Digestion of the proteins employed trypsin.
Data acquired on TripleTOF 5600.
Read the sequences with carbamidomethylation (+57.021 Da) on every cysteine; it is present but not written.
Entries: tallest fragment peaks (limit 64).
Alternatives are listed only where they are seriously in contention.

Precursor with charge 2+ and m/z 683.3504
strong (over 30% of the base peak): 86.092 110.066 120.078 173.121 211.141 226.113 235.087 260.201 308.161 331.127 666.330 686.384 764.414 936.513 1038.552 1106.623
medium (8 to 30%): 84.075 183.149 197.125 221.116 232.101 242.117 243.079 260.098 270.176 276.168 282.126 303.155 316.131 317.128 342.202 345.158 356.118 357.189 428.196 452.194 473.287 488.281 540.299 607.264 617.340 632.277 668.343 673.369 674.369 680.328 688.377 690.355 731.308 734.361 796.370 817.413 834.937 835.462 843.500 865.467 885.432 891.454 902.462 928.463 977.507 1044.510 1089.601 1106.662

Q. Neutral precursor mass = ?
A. 1364.686 Da, the result of (m/z minus 1.00728) times 2.

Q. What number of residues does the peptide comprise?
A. 12 residues long.

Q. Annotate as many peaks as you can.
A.
y2: 260.20
y5: 617.34
y6: 764.41
y7: 865.47
y8: 936.51
y10: 1106.62
b3: 317.13
y10-17: 1089.60
internal-IDL: 342.20
imm F: 120.08

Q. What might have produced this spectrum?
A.
* VCGLATFEIDLK [99%]

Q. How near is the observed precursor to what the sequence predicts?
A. The m/z should be 683.3578 in theory, so the error is -10.8 ppm.

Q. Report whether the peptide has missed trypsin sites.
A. It has none.

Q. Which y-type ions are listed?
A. y2, y5, y6, y7, y8 and y10.